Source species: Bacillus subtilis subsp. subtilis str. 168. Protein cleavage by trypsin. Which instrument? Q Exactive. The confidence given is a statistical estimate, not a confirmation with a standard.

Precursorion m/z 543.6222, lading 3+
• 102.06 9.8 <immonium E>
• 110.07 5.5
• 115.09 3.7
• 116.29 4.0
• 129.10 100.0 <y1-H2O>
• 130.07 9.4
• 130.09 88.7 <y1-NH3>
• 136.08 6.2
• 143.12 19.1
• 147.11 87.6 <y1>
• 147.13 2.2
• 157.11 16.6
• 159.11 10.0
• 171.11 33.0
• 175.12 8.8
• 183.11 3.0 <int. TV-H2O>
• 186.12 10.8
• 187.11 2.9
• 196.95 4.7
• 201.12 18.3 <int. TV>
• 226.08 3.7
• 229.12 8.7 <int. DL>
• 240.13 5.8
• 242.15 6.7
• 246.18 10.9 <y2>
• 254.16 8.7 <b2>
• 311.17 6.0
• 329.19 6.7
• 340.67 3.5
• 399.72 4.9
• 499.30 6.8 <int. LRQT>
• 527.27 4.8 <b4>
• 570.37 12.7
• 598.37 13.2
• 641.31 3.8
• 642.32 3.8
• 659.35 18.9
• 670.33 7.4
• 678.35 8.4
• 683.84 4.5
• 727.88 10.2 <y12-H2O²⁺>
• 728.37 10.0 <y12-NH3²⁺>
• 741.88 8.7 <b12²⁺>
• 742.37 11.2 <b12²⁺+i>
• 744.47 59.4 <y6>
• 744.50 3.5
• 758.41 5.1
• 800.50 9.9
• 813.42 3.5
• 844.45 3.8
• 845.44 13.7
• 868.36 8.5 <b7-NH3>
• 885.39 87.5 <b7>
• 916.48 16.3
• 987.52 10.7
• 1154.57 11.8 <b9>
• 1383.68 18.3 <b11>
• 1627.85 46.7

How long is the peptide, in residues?
It contains 13 residues.

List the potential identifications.
RPWSNEDLRQTVK [0.99]

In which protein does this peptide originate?
Glucose-6-phosphate 1-dehydrogenase (zwf, P54547), residues 50 to 62.

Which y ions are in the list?
y1, y2 and y6.